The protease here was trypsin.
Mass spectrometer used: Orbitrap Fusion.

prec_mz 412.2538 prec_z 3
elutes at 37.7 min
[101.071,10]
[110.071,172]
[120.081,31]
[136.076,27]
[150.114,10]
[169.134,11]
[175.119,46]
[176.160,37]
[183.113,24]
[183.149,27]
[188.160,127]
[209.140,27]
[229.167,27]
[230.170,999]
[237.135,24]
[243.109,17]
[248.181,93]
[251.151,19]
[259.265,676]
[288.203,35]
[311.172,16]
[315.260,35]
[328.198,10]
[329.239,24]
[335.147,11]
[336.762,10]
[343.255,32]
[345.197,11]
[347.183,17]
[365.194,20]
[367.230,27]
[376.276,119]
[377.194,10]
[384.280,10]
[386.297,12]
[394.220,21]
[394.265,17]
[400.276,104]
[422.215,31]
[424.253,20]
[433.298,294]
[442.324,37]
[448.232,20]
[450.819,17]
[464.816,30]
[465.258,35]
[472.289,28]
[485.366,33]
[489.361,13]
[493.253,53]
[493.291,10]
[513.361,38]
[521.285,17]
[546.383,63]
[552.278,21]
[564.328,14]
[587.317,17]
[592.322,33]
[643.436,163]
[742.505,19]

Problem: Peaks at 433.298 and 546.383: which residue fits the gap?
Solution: Measured gap 113.085 versus residue mass 113.084: a match to leucine or isoleucine (L/I).

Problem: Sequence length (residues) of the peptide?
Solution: Length: 10 residues.

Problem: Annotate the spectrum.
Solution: 376.276: y1, 433.298: y2, 546.383: y3, 643.436: y4, 742.505: y5, 243.109: b3, 493.253: b5, 592.322: b6, 101.071: a2, 465.258: a5, 564.328: a6, 365.194: int. NIH, 422.215: int. GNIH, 110.071: immonium H, 230.170: intact tag

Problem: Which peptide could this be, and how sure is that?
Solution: AGNIHVPIGK[+229.1629], very strong